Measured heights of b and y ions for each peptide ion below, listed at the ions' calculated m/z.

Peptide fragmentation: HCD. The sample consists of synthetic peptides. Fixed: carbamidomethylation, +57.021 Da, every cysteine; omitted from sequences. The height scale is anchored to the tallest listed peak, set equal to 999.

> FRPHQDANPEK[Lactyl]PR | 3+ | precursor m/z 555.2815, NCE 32
BEGIN PEAKS
175.119;112 = y1,
269.648;30 = b4^2,
272.172;140 = y2,
304.177;164 = b2,
333.677;209 = b5^2,
349.695;719 = y5^2,
391.191;843 = b6^2,
406.717;21 = y6^2,
426.709;330 = b7^2,
442.235;6 = y7^2,
472.288;237 = y3,
483.731;315 = b8^2,
532.257;7 = b9^2,
538.288;315 = b4,
601.330;173 = y4,
632.307;25 = y10^2,
666.347;70 = b5,
696.836;3 = b11^2,
698.383;999 = y5,
758.884;2 = y12^2,
781.374;107 = b6,
812.426;197 = y6,
852.411;97 = b7,
883.463;130 = y7,
966.454;163 = b8,
998.490;75 = y8,
1126.549;36 = y9,
1192.549;4 = b10
END PEAKS

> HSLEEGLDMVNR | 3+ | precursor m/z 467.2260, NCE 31
BEGIN PEAKS
175.119;86 = y1,
225.098;32 = b2,
260.139;10 = y4^2,
289.162;42 = y2,
298.637;12 = b5^2,
327.148;21 = b6^2,
338.182;29 = b3,
388.230;134 = y3,
467.225;999 = b4,
467.227;999 = y8^2,
519.271;90 = y4,
613.280;2 = b11^2,
634.298;175 = y5,
653.289;110 = b6,
766.373;4 = b7,
804.403;6 = y7,
881.400;38 = b8,
1012.440;4 = b9,
1062.488;6 = y9
END PEAKS

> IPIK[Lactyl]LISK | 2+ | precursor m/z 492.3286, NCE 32
BEGIN PEAKS
147.113;119 = y1,
211.144;134 = b2,
234.145;108 = y2,
319.218;2 = b5^2,
324.228;12 = b3,
347.229;33 = y3,
387.260;12 = y6^2,
435.787;999 = y7^2,
460.313;33 = y4,
524.344;111 = b4,
637.428;66 = b5,
660.429;210 = y5,
750.512;11 = b6,
773.513;182 = y6,
870.566;341 = y7
END PEAKS